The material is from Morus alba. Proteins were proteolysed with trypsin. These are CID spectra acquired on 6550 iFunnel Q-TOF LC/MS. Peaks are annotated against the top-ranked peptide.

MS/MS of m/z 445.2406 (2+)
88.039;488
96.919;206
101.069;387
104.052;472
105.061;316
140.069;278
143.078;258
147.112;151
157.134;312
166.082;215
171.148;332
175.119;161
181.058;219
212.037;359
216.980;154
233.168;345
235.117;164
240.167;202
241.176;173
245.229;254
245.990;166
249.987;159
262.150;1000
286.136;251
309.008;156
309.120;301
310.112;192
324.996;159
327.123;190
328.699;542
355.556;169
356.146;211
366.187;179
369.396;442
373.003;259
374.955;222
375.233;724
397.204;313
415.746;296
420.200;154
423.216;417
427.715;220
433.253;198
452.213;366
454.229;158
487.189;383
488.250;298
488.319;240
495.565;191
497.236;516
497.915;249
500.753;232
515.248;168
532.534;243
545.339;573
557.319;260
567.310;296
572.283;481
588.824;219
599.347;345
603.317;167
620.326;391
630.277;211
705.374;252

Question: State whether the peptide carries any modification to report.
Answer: Nope.

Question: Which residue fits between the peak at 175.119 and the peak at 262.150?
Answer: The peaks are 87.031 apart, matching serine (S) with residue mass 87.032.

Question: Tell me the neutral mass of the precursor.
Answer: By the relation M = (m/z − 1.00728) × 2, M is 888.467 Da.

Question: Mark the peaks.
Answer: immonium Q 101.069, y1 175.119, y2 262.150, y3 375.233, y4 488.319, b5-H2O 497.236, b5 515.248, y5 545.339

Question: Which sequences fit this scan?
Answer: ESQGLISR
Posterior probability: 0.98

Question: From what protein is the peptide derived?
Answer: Uncharacterized protein (L484_015202, W9SDN8, Morus notabilis), residues 246 to 253.